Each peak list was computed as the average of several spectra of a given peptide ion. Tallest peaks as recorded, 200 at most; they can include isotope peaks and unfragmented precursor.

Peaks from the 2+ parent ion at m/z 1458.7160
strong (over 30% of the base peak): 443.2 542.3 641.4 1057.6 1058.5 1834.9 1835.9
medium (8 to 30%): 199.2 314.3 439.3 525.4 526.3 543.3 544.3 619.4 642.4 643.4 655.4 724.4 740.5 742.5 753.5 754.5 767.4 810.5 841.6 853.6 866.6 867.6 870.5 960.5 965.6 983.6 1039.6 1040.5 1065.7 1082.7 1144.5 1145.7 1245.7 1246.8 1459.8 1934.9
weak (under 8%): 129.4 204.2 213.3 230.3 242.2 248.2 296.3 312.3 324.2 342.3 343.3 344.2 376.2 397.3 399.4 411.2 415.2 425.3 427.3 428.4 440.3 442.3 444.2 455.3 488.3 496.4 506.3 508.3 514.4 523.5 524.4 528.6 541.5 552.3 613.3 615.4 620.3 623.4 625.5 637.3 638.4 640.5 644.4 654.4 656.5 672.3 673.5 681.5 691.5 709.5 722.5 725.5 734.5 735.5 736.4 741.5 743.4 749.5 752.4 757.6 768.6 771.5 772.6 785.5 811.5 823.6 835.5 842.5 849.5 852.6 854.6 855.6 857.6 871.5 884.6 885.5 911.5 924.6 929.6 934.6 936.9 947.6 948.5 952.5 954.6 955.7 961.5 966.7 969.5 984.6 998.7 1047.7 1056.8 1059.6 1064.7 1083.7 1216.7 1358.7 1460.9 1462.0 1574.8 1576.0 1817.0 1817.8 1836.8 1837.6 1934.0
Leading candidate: IQTPTDEVVVPYDTLTSPPEDLEETK
Posterior probability: 99%
Alternative assignments: none
Modified residues: none
Molecular formula: C128H202N28O49
Monoisotopic mass: 2915.4175 Da
Bonds covered: 17 of 25
Order not fixed by the main ion series: I1-Q2, P4-T5, D6-E7, P11-Y12, D13-T14, P19-E20, T25-K26
Assigned peaks: y2-H2O at 230.3 | b2 at 242.2 | y2 at 248.2 | b3 at 343.3 | y4-H2O at 488.3 | y4 at 506.3 | b5-NH3 at 524.4 | b5 at 541.5 | y5 at 619.4 | b6-H2O at 638.4 | y6 at 734.5 | b7-H2O at 767.4 | b7-H2O 13C at 768.6 | b7 at 785.5 | b8-H2O at 866.6 | b8 at 884.6 | b8 13C at 885.5 | y8 at 960.5 | y8 13C at 961.5 | b9-H2O at 965.6 | b9-H2O 13C at 966.7 | b9 at 983.6 | b9 13C at 984.6 | y9-H2O at 1039.6 | y9 at 1057.6 | y9 13C at 1058.5 | b10-H2O at 1064.7 | b10-NH3 at 1065.7 | b10 at 1082.7 | b10 13C at 1083.7 | y10 at 1144.5 | y10 13C at 1145.7 | y11 at 1245.7 | y11 13C at 1246.8 | y12 at 1358.7 | y14 at 1574.8 | y14 13C at 1576.0 | y16 at 1834.9 | y16 13C at 1835.9 | y17 at 1934.0

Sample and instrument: organism=Zea mays. Fragmentation: HCD. Fragment m/z values are accurate only to about 0.5.